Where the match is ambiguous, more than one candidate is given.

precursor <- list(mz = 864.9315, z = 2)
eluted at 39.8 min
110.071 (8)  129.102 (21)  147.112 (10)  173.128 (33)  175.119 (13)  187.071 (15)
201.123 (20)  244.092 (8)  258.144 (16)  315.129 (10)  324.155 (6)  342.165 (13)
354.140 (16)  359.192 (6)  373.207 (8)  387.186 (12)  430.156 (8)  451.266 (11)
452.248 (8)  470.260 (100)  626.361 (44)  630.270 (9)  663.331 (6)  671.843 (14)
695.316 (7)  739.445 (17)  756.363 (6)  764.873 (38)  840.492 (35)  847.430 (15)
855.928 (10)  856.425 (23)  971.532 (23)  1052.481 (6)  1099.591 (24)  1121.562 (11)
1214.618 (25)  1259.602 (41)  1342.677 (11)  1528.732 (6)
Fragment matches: {"147.112": "y1 +K", "373.207": "y3 +PE", "470.260": "y4 +P", "626.361": "y5 +R", "739.445": "y6 +L", "840.492": "y7 +T", "971.532": "y8 +M", "1099.591": "y9 +Q", "1214.618": "y10 +D", "1342.677": "y11 +Q", "671.843": "y11 2+", "1528.732": "y13 +GE", "764.873": "y13 2+", "201.123": "b2 +SL", "258.144": "b3 +G", "387.186": "b4 +E", "630.270": "b6 +QD", "1259.602": "b11", "129.102": "y1-H2O", "452.248": "y4-H2O", "663.331": "y11-NH3 2+", "756.363": "y13-NH3 2+", "173.128": "a2", "359.192": "a4", "855.928": "parent-H2O 2+", "856.425": "parent-NH3 2+", "187.071": "GE internal", "244.092": "QD internal", "315.129": "GEQ internal", "324.155": "PPE internal", "430.156": "GEQD internal"}
Interpretation: SLGEQDQMTLRPPEK
Match probability: 0.99
Chemical formula: C72H121N21O26S | Calculated monoisotopic mass: 1727.8512 Da | Error: -1.6 ppm | Share of listed intensity explained: 86% | Cleavages seen: 12 of 14 | Source protein: Nestin (NES, P48681) | Protein's organism: Homo sapiens | Neutral mass: 1727.848 Da | Order taken from the database: S1-L2, P13-E14

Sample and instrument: Sample: Homo sapiens. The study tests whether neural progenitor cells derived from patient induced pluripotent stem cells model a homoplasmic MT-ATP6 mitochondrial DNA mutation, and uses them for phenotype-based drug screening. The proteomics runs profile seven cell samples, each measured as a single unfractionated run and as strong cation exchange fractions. Experimental condition: method: strong cation exchange fractionation; extract: strong cation exchange peptide fraction; fraction: SCX fraction 4. Digestion of the proteins employed trypsin. Peptide fragmentation: HCD.